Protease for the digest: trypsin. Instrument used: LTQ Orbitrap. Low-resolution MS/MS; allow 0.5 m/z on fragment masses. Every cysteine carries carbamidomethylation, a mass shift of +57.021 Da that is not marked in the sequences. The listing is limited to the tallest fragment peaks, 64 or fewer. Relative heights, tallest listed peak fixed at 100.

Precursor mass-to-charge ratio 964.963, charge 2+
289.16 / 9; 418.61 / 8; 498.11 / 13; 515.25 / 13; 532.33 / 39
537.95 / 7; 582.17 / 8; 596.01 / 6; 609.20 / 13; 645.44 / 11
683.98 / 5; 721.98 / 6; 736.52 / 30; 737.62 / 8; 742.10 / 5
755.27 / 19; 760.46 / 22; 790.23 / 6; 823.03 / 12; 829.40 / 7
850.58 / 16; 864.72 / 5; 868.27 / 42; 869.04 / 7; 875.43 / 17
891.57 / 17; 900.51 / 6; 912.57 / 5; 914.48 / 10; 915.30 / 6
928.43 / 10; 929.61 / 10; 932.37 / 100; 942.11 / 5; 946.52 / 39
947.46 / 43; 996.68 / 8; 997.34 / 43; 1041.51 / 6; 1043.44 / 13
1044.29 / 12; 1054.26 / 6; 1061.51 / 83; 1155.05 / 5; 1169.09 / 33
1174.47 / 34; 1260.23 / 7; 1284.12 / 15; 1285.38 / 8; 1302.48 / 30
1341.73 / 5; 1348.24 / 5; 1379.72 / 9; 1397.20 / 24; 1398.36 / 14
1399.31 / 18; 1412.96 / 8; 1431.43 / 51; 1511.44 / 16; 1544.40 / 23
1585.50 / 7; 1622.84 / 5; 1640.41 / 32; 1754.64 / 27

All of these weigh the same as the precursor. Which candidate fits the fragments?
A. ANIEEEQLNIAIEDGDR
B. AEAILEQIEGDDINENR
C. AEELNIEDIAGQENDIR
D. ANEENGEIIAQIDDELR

B, that is, AEAILEQIEGDDINENR. How many b and y ions match? 4 for A, 26 for B, 6 for C and 7 for D.

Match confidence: 0.99
Fragment annotation: 289.16 y2, 532.33 y4, 645.44 y5, 760.46 y6, 875.43 y7, 932.37 y8, 1061.51 y9, 1174.47 y10, 1302.48 y11, 1431.43 y12, 1544.40 y13, 829.40 y14^2+, 864.72 y15^2+, 498.11 b5, 755.27 b7, 868.27 b8, 997.34 b9, 1054.26 b10, 1511.44 b14, 1640.41 b15, 1754.64 b16, 742.10 y6-H2O, 1285.38 y11-NH3, 609.20 b6-H2O